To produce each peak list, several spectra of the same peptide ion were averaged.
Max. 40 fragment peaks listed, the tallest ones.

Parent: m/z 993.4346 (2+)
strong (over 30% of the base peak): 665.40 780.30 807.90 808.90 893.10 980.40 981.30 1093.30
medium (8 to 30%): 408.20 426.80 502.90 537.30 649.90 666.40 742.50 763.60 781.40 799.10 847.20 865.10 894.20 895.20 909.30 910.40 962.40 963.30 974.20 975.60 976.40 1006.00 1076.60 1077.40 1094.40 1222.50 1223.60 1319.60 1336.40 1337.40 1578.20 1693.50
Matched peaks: 408.20: y3 +NFK | 537.30: y4 +E | 665.40: y5 +K | 780.30: y6 +D | 909.30: y7 +E | 980.40: y8 +A | 1093.30: y9 +I | 1222.50: y10 +E | 1336.40: y11 +N | 742.50: y12++ +F | 807.90: y13++ +M | 502.90: b4 | 649.90: b5 +F | 893.10: b7 +NE | 1006.00: b8 +I | 962.40: y8-H2O | 1319.60: y11-NH3 | 865.10: a7 or y14++ | 666.40: y5 iso1 | 781.40: y6 iso1 | 894.20: b7 iso1 | 910.40: y7 iso1 | 981.30: y8 iso1 | 1094.40: y9 iso1 | 1223.60: y10 iso1 | 1337.40: y11 iso1
First choice: C(pyrocam)LDMFNEIAEDKENFK
How sure: 99%
Theoretical neutral mass: 1984.8547 Da; Share of listed intensity explained: 78%; Cleavages seen: 11 of 15; From protein: Heat shock protein 90 homolog (swo1, P41887); Location: 395-410; Protein's organism: Schizosaccharomyces pombe

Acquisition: The sample was obtained from Schizosaccharomyces pombe. Fragmentation was done with CID. The fragment scans are low resolution (about ±0.5 m/z).